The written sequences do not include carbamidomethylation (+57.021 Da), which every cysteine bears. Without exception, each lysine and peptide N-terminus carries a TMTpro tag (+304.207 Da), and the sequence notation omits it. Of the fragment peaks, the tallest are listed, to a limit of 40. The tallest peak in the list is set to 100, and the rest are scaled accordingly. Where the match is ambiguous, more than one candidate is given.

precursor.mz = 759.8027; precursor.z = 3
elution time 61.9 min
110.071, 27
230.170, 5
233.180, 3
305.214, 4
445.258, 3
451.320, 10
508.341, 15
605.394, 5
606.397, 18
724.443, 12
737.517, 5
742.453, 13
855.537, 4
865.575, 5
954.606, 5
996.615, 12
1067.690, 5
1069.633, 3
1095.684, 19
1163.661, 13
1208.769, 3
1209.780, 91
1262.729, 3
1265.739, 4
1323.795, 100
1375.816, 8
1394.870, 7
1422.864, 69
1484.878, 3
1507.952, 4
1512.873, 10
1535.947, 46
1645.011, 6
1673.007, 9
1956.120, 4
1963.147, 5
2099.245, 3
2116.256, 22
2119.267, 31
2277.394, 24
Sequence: KQMVIDVLHPGK
Estimated confidence: high
Formula: C85[13C]21H180N20[15N]6O25S
Calculated monoisotopic mass: 2276.3860 Da
Share of listed intensity explained: 65%
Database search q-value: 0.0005
Interpreted peaks:
110.07: immonium H
305.21: intact tag
451.32: y1
508.34: y2
605.39: y3
724.44: y4-H2O
737.52: b1
742.45: y4
855.54: y5
865.58: b2
954.61: y6
996.62: b3
1067.69: a4
1069.63: y7
1095.68: b4
1208.77: b5
1323.80: b6
1394.87: a7
1422.86: b7
1507.95: a8
1535.95: b8
1645.01: a9
1673.01: b9
2277.39: p

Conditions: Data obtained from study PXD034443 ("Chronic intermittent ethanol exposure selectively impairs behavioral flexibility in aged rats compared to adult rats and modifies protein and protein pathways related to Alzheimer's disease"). Sample: Rattus norvegicus. For digestion, trypsin was used. Instrument for these spectra: Q Exactive HF.